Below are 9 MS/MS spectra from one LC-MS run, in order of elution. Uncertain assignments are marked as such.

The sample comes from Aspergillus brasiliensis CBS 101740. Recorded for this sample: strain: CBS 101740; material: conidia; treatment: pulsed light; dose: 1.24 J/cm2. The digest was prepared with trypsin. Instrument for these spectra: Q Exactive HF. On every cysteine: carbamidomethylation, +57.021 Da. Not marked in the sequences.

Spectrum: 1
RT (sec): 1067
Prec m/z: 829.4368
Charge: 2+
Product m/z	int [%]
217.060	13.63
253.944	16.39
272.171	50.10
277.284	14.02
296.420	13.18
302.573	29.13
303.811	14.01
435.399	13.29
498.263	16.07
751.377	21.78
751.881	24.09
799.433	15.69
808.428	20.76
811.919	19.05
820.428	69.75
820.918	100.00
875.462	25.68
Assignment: LVYVREDREPEPR
Confidence in the match: 90%
Alternative assignments: none
Elemental formula: C72H116N22O23
Monoisotopic mass: 1656.8584 Da
Explained intensity: 55%
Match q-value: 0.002
Protein's organism: Aspergillus brasiliensis
Measured neutral mass: 1656.859 Da
Peak labels: y_2 272.171, y_4 498.263, p-H2O++ 820.428, p-NH3++ 820.918, b_7 875.462

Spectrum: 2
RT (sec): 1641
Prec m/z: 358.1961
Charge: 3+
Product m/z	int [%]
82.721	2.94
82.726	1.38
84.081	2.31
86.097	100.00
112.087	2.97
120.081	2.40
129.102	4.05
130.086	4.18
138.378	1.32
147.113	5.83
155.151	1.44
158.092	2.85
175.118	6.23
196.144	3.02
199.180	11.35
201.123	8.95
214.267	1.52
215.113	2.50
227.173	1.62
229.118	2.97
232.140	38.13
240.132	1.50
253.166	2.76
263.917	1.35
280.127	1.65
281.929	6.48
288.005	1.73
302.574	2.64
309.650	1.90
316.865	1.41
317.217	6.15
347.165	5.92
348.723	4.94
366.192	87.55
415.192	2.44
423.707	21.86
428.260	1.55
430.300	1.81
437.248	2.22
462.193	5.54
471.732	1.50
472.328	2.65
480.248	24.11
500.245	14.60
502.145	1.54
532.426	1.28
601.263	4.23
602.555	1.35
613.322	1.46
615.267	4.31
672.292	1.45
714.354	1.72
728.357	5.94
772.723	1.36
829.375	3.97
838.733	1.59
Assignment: ILDLRDDGR
Confidence in the match: 99%
Alternative assignments: none
Elemental formula: C44H77N15O16
Monoisotopic mass: 1071.5673 Da
Explained intensity: 80%
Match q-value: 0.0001
Protein's organism: Aspergillus brasiliensis
Measured neutral mass: 1071.566 Da
Peak labels: L/I immonium 86.097, R-NH3 immonium 112.087, y_1-NH3 158.092, y_1 175.118, a_2 199.180, int LD-CO 201.123, y_2-NH3 215.113, b_2 227.173, int LD 229.118, y_2 232.140, y_5++ 309.650, y_3 347.165, y_6++ 366.192, y_7-NH3++ 415.192, y_7++ 423.707, y_4 462.193, y_8-NH3++ 471.732, y_8++ 480.248, int DLRD 500.245, y_5-NH3 601.263, y_6-NH3 714.354, y_7-NH3 829.375

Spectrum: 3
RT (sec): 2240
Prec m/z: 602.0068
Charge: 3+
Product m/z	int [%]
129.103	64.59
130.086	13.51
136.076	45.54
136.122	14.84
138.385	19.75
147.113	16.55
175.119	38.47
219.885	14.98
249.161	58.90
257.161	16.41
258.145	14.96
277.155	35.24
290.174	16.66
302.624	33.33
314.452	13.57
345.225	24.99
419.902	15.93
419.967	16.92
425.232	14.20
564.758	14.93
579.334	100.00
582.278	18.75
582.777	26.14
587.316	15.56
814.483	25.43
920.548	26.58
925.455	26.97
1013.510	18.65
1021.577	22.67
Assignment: VKQGQEITEVLPHGLR
Confidence in the match: 90%
Alternative assignments: none
Elemental formula: C79H134N24O24
Monoisotopic mass: 1803.0003 Da
Explained intensity: 32%
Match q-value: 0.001
Protein's organism: Aspergillus brasiliensis
Measured neutral mass: 1802.999 Da
Peak labels: y_1 175.119, y_5++ 290.174, y_3 345.225, y_5 579.334, y_8 920.548, b_9 1013.510, y_9 1021.577

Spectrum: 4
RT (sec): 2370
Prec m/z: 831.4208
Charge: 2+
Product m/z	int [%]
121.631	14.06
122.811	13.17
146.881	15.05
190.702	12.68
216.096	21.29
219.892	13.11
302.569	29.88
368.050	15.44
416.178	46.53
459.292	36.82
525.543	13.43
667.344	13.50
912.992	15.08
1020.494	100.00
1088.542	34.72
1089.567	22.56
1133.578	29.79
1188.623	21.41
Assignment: NTEAIIPDAYDPSKK
Confidence in the match: 90%
Alternative assignments: none
Elemental formula: C73H116N18O26
Monoisotopic mass: 1660.8308 Da
Explained intensity: 50%
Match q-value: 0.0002
Protein's organism: Aspergillus brasiliensis
Measured neutral mass: 1660.827 Da
Peak labels: b_2 216.096, b_4 416.178, y_4 459.292, y_9 1020.494, y_10 1133.578

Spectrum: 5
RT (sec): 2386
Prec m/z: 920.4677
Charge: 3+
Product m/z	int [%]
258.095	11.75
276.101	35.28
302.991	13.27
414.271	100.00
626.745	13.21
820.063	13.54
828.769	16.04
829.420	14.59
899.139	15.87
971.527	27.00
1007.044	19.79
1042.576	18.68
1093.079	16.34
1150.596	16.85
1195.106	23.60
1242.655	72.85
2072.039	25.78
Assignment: GAM[Oxidation]PSDTAAGSSSAAGLVDKGKEAAVPLGK
Confidence in the match: 60%
Alternative assignments: none
Measured neutral mass: 2758.381 Da
Peak labels: b_3-H2O 258.095, b_3 276.101, y_4 414.271, y_27+++ 828.769, y_21++ 971.527, y_22++ 1007.044, y_23++ 1042.576, y_24++ 1093.079, y_25++ 1150.596, y_27++ 1242.655

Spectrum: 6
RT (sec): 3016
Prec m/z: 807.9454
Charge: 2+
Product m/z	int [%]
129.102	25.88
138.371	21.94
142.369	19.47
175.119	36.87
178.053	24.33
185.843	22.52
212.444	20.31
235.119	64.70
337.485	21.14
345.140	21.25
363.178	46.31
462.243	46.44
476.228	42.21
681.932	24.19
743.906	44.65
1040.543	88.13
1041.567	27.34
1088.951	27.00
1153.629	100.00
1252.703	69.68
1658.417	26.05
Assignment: GAPHVIGQYYQLIR
Confidence in the match: 90%
Alternative assignments: none
Elemental formula: C75H115N21O19
Monoisotopic mass: 1613.8678 Da
Explained intensity: 61%
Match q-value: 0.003
Protein's organism: Aspergillus brasiliensis
Measured neutral mass: 1613.876 Da
Peak labels: y_1 175.119, int PH 235.119, b_4 363.178, b_5 462.243, y_12++ 743.906, y_8 1040.543, y_9 1153.629, y_10 1252.703

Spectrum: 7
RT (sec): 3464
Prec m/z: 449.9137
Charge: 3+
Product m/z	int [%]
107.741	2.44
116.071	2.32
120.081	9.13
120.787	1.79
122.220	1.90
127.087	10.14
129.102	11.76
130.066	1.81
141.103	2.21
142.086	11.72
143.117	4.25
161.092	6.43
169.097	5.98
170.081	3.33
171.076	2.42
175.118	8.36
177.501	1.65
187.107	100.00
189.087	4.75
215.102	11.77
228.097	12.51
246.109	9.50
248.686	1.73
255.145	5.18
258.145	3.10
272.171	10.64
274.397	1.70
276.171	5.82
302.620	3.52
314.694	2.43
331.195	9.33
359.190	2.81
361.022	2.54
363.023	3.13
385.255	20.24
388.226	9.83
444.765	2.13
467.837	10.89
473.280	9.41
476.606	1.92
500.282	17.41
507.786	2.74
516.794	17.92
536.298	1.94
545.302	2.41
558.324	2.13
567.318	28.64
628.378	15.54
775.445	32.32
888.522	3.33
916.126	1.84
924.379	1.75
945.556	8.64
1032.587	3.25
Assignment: DVTSGIFKDIPR
Confidence in the match: 99%
Alternative assignments: none
Elemental formula: C60H98N16O19
Monoisotopic mass: 1346.7194 Da
Explained intensity: 78%
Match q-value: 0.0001
Protein's organism: Aspergillus brasiliensis
Measured neutral mass: 1346.719 Da
Peak labels: F immonium 120.081, int TS-CO 161.092, int TS-H2O 171.076, y_1 175.118, a_2 187.107, int TS 189.087, b_2 215.102, int TSG-H2O 228.097, int TSG 246.109, y_2-NH3 255.145, int SGI 258.145, y_2 272.171, int FK 276.171, y_5++ 314.694, int TSGI 359.190, y_3 385.255, y_6++ 388.226, y_7++ 444.765, y_8++ 473.280, y_4 500.282, y_9-H2O++ 507.786, y_9++ 516.794, y_10++ 567.318, y_5 628.378, y_6 775.445, y_7 888.522, y_8 945.556, y_9 1032.587

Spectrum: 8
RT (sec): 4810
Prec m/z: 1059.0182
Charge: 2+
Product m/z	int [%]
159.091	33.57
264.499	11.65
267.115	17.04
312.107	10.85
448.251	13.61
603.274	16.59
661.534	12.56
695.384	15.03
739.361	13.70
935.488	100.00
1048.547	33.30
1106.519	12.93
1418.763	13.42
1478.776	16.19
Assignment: MYWGTSETLLPVYQDVSK
Confidence in the match: 60%
Alternative assignments: none
Measured neutral mass: 2116.022 Da
Peak labels: W immonium 159.091, a_2 267.115, int PVYQD 603.274, y_6 739.361, y_8 935.488, y_9 1048.547, y_13 1478.776

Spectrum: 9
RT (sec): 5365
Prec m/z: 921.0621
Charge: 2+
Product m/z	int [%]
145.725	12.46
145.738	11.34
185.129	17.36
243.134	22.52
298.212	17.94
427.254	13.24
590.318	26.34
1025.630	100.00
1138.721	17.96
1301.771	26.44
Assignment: LAIIEYIPLLASQLGVK
Confidence in the match: 90%
Alternative assignments: none
Elemental formula: C88H149N19O23
Monoisotopic mass: 1840.1074 Da
Explained intensity: 81%
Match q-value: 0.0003
Protein's organism: Aspergillus brasiliensis
Measured neutral mass: 1840.110 Da
Peak labels: b_2 185.129, int IE 243.134, b_3 298.212, int AIIE 427.254, y_10 1025.630, y_11 1138.721, y_12 1301.771